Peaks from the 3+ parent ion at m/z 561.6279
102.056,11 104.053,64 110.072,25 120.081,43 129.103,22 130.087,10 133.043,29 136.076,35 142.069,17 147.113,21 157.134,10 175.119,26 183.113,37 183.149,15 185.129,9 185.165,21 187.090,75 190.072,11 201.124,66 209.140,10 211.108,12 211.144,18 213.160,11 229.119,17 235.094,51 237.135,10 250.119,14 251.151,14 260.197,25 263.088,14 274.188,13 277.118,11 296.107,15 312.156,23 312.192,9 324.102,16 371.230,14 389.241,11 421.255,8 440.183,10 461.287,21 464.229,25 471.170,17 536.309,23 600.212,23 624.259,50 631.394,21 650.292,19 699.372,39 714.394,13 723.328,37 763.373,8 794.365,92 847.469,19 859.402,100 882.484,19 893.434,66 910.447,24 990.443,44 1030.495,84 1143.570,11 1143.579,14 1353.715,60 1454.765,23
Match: EVTPLLHVAVC(+57.02)SAMR
Confidence in the match: very high
Not ruled out: -
Modified residues: carbamidomethylation on C11
Elemental formula: C72H123N21O21S2
Intensity explained: 49%
Backbone bonds with an ion: 10 of 14
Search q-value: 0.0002
Source protein: U-box domain-containing protein (Tb03.25B21.20, Q57XK6)
Protein positions: 239-253
Observed mass: 1681.862 Da
Order not shown by the fragments: E1-V2, P4-L5, S12-M14
Ions assigned:
m/z 102.056: a1
m/z 104.053: imm M
m/z 110.072: imm H
m/z 133.043: imm C(cam)
m/z 175.119: y1
m/z 183.149: internal PL-CO
m/z 201.124: a2
m/z 209.140: internal HV-CO
m/z 211.108: b2-H2O
m/z 211.144: internal PL
m/z 229.119: b2
m/z 237.135: internal HV
m/z 251.151: internal LH
m/z 312.156: b3-H2O
m/z 312.192: internal TPL
m/z 421.255: internal LHVA
m/z 461.287: internal PLLH
m/z 464.229: y4
m/z 624.259: y5
m/z 631.394: internal PLLHVA
m/z 723.328: y6
m/z 794.365: y7
m/z 893.434: y8
m/z 1030.495: y9
m/z 1143.579: y10
m/z 1353.715: y12
m/z 1454.765: y13

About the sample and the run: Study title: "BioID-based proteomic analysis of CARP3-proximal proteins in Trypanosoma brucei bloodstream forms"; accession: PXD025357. Source species: Trypanosoma brucei. Conditions of this sample: material: cells; time: bloodstream form. The proteins had been digested by trypsin. The measurements were made on Q Exactive. Fragment m/z values are singly charged equivalents where a charge could be assigned, and as recorded otherwise.